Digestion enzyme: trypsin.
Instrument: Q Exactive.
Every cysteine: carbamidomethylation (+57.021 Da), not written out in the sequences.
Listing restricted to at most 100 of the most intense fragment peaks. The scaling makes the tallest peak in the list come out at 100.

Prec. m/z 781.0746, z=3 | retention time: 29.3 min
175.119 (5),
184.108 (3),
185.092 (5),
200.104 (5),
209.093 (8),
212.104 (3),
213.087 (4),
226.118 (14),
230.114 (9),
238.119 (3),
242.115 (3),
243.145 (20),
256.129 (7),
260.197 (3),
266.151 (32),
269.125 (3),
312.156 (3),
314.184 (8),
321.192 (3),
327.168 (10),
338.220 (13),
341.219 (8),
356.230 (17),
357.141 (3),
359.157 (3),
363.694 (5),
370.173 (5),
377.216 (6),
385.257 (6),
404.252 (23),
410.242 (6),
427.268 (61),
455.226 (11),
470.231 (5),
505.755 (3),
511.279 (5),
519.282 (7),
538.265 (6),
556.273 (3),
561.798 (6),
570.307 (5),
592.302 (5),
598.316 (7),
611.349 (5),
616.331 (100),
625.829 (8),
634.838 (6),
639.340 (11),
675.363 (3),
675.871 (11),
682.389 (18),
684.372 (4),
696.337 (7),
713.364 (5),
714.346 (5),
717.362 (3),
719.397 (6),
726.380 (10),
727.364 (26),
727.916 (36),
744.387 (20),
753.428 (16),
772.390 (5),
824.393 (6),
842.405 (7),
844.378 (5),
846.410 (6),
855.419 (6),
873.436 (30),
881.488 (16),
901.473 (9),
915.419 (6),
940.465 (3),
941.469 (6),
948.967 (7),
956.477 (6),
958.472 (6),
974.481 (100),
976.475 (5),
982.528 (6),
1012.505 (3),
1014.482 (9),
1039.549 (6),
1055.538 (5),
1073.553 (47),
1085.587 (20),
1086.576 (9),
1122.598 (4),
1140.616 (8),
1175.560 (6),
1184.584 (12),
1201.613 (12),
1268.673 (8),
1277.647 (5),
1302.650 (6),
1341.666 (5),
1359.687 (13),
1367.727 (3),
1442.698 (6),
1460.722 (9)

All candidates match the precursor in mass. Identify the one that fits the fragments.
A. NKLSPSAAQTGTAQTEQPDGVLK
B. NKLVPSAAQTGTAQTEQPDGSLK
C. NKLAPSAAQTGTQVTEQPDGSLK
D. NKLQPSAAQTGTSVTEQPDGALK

The answer is C, NKLAPSAAQTGTQVTEQPDGSLK.

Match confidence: 99%
Annotated peaks: y2+ at 260.197 | y4+ at 404.252 | y5+ at 519.282 | y6+ at 616.331 | y7+ at 744.387 | y8+ at 873.436 | y9+ at 974.481 | y10+ at 1073.553 | y11+ at 1201.613 | y12+ at 1302.650 | y13+ at 1359.687 | y14+ at 1460.722 | b2+ at 243.145 | b3+ at 356.230 | b4+ at 427.268 | b6+ at 611.349 | b7+ at 682.389 | b8+ at 753.428 | b8++ at 377.216 | b9+ at 881.488 | b10+ at 982.528 | b11+ at 1039.549 | b12+ at 1140.616 | b13+ at 1268.673 | b13++ at 634.838 | b14+ at 1367.727 | b14++ at 684.372 | y6-H2O+ at 598.316 | y7-H2O+ at 726.380 | y7-NH3+ at 727.364 | y7-H2O++ at 363.694 | y8-H2O+ at 855.419 | y9-H2O+ at 956.477 | y10-H2O+ at 1055.538 | y11-NH3+ at 1184.584 | y11-H2O++ at 592.302 | y13-H2O+ at 1341.666 | y14-H2O+ at 1442.698 | y19-H2O++ at 948.967 | b2-NH3+ at 226.118 | b3-H2O+ at 338.220 | b4-NH3+ at 410.242 | b11-H2O++ at 511.279 | b12-H2O+ at 1122.598 | b12-H2O++ at 561.798 | b13-H2O++ at 625.829 | b14-H2O++ at 675.363 | int(PS) at 185.092 | int(AQ) at 200.104 | int(QT-H2O) at 212.104 | int(PD) at 213.087 | int(QT) at 230.114 | int(APS-H2O) at 238.119 | int(APS) at 256.129 | int(APSA) at 327.168 | int(PDGS) at 357.141 | int(TEQ) at 359.157 | int(PSAAQ) at 455.226 | int(PSAAQT) at 556.273